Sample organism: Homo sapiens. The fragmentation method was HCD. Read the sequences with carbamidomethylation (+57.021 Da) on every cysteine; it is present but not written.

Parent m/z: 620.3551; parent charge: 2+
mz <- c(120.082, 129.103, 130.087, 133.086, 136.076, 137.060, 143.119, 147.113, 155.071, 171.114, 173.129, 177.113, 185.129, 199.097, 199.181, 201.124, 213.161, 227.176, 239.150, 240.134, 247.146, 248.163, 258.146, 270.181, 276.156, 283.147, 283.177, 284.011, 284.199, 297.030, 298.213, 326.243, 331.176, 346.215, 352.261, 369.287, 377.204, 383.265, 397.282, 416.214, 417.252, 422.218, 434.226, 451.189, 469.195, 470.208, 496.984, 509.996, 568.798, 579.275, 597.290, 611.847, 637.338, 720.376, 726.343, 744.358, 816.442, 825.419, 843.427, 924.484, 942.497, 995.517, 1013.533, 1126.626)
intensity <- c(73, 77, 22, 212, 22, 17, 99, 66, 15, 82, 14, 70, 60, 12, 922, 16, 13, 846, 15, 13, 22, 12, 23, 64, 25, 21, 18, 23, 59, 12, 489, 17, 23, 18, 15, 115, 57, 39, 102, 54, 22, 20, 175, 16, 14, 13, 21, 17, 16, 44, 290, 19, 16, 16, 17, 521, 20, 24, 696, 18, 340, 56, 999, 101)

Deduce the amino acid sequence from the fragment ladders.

The neutral mass of the precursor (m/z 620.3551, 2+) is 1238.696 Da.

From a start of water plus a proton (19.018), the y ions read from the C-terminal end:
y1 147.113: +128.095 = K
y2 276.156: +129.043 = E
y3 377.204: +101.048 = T
y4 434.226: +57.022 = G
y5 597.290: +163.064 = Y
y6 744.358: +147.068 = F
y7 843.427: +99.069 = V
y8 942.497: +99.070 = V
y9 1013.533: +71.036 = A
y10 1126.626: +113.093 = L/I
MH+ exceeds the last y ion by 113.08, corresponding to L/I

Reading the b ions from the N-terminus, with a proton (1.007) as the start:
b2 227.176: +226.169 = maybe L/I + L/I
b3 298.213: +71.037 = A
b4 397.282: +99.069 = V

The matched peptide is LLAVVFYGTEK, calculated mass 1238.691 Da. The ladders do not distinguish L from I.

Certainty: 99%
Marked peaks: y_1 (147.113) | y_2 (276.156) | y_3 (377.204) | y_4 (434.226) | y_5 (597.290) | y_6 (744.358) | y_7 (843.427) | y_7++ (422.218) | y_8 (942.497) | y_9 (1013.533) | y_10 (1126.626) | b_2 (227.176) | b_3 (298.213) | b_4 (397.282) | y_1-H2O (129.103) | y_1-NH3 (130.087) | y_2-H2O (258.146) | y_4-H2O (416.214) | y_5-H2O (579.275) | y_6-H2O (726.343) | y_7-H2O (825.419) | y_8-H2O (924.484) | y_9-H2O (995.517) | a_2 (199.181) | a_4 (369.287) | prec-NH3++ (611.847) | int. AV-CO (143.119) | int. AV (171.114) | int. LA (185.129) | int. VF (247.146) | int. AVV (270.181) | int. LAV (284.199) | int. VVF (346.215) | int. LAVV (383.265) | int. AVVF (417.252) | immonium F (120.082) | immonium Y (136.076)